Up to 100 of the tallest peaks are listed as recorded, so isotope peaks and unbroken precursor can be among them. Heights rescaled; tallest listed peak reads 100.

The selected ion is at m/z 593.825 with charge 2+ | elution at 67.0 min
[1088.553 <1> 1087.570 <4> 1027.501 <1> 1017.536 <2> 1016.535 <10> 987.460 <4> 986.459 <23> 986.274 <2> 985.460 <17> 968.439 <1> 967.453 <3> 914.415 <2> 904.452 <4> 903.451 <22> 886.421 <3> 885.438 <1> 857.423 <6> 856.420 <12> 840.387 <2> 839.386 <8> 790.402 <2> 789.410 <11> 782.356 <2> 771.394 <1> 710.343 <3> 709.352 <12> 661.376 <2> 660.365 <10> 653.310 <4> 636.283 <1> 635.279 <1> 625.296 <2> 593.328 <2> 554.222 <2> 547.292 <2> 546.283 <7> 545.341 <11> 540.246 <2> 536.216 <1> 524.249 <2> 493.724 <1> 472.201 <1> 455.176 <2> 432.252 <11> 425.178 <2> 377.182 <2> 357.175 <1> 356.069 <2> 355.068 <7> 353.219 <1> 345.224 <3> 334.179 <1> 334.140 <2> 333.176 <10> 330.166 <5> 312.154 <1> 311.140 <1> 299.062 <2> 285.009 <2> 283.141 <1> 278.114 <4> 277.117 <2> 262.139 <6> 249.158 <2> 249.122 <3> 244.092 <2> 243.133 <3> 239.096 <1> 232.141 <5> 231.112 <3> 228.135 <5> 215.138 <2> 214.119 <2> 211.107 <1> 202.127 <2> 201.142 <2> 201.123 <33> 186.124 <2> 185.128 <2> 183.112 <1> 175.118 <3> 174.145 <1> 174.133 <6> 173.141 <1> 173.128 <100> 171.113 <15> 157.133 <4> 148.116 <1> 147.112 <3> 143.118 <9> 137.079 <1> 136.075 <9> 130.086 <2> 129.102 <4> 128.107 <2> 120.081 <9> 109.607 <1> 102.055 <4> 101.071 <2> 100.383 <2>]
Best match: VALNEDLSIGR, near certain, 99%
Molecular formula: C50H87N15O18; Matched intensity: 25%; Backbone bonds with an ion: 10 of 10; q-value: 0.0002; Protein: MHD domain-containing protein (AXG93_1962s1760, A0A176WE10); Species: Marchantia polymorpha; Observed mass: 1185.635 Da
Fragment ions:
mz,ion
102.055,imm. E
143.118,a2+
171.113,b2+
175.118,y1+
232.141,y2+
345.224,y3+
357.175,internal-LNE
432.252,y4+
472.201,internal-LNED
545.341,y5+
660.365,y6+
771.394,y7-H2O+
789.410,y7+
885.438,y8-H2O+
886.421,y8-NH3+
903.451,y8+
904.452,y8+ iso1
1016.535,y9+
1017.536,y9+ iso1
1087.570,y10+
Looks chimeric with: SLEFYNVADK/2 at m/z 593.29, with y1+ 147.112, b2+ 201.123, y2+ 262.139, b3+ 330.166, y3+ 333.176, y5+ 546.283, y6+ 709.352, y7+ 856.420, y8+ 985.460

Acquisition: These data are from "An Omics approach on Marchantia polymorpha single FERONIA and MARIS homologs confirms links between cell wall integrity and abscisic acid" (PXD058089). Organism: Marchantia polymorpha. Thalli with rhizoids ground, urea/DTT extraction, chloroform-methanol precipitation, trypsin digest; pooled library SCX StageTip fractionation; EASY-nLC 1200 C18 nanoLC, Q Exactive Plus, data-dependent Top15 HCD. The sample: run type: fraction series; material: thallus with rhizoids; pooled conditions: Tak-1, Tak-2, Mpfer-1, Mpmri-1; extract: strong cation exchange fractionation; fraction: SCX fraction 5. For digestion, trypsin was used. Instrument = Q Exactive Plus; fragmentation = HCD.